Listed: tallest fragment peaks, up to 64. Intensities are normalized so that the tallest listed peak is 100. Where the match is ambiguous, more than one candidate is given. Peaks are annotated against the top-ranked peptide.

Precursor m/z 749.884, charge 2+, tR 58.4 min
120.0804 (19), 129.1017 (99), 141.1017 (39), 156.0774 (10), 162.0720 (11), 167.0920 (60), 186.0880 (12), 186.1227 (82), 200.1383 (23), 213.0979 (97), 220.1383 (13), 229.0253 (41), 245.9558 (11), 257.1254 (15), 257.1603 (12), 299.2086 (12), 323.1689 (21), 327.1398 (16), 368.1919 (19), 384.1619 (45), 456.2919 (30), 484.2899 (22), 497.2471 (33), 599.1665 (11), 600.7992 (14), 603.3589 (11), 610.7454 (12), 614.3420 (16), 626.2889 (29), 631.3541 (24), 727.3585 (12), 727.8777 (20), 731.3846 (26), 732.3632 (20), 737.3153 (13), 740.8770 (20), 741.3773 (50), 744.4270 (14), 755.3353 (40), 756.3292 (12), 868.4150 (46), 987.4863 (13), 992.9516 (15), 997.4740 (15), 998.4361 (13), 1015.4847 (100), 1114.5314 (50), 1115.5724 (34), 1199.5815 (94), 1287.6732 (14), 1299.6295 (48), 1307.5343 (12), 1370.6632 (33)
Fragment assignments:
- y8, 1015.4847
- y1, 213.0979
- precursor-NH3 2+, 741.3773
- y11, 1299.6295
- y7, 868.4150
- y3, 384.1619
- y6, 755.3353
- y4, 497.2471
- y12, 1370.6632
- a5, 456.2919
- y5, 626.2889
- b6, 631.3541
- b2, 200.1383
- b5, 484.2899
- precursor-H2O 2+, 740.8770
- immonium F, 120.0804
- b4-NH3, 368.1919
- y2, 327.1398
- internal-AGQ, 257.1254
- y8-H2O, 997.4740
- y6-H2O, 737.3153
- internal-GQ, 186.0880
- b3, 257.1603
- a6, 603.3589
Rank 1: KAGQVFLEELGNH[Carbamidomethyl] (75%)
Precursor neutral mass: 1497.753 Da

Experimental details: Species sampled: Homo sapiens. The sample: material: frontal cortex; clinical group: Alzheimer's disease. The peptides result from digestion with Lys-N. The fragmentation method was HCD, and the measurements were made on Orbitrap Eclipse.